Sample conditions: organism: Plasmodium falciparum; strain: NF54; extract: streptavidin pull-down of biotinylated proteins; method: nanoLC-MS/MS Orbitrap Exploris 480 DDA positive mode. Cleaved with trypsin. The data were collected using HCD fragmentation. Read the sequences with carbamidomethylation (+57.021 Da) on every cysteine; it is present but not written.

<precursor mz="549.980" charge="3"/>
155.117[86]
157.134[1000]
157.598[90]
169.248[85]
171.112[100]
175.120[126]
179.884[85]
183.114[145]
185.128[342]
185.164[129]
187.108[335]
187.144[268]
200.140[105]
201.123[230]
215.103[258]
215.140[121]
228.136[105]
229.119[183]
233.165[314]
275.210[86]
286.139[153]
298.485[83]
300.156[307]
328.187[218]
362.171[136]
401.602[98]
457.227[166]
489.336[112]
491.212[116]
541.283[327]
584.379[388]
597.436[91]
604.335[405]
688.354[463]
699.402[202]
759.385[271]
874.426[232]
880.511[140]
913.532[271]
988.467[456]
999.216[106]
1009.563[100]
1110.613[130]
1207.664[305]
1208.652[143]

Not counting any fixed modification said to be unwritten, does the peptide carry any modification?
No, none to report.

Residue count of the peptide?
Residue count: 14.

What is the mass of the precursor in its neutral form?
With 1.00728 as the proton mass, (m/z − 1.00728) × 3 = 1646.918 Da.

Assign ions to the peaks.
{"201.123": "a_2+", "229.119": "b_2+", "275.210": "y_2+", "328.187": "b_3+", "489.336": "y_4+", "604.335": "y_10++", "880.511": "y_7+", "1009.563": "y_8+", "1110.613": "y_9+", "1207.664": "y_10+"}

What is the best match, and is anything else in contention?
1) IDVIPTEYIDTIKK, 99%
Probable co-eluting peptide: LADVFINDAFGTAHR/3 at m/z 549.62, with y_1+ 175.120, b_2+ 185.128, b_3+ 300.156, y_5+ 541.283, y_6+ 688.354, y_8+ 874.426, y_9+ 988.467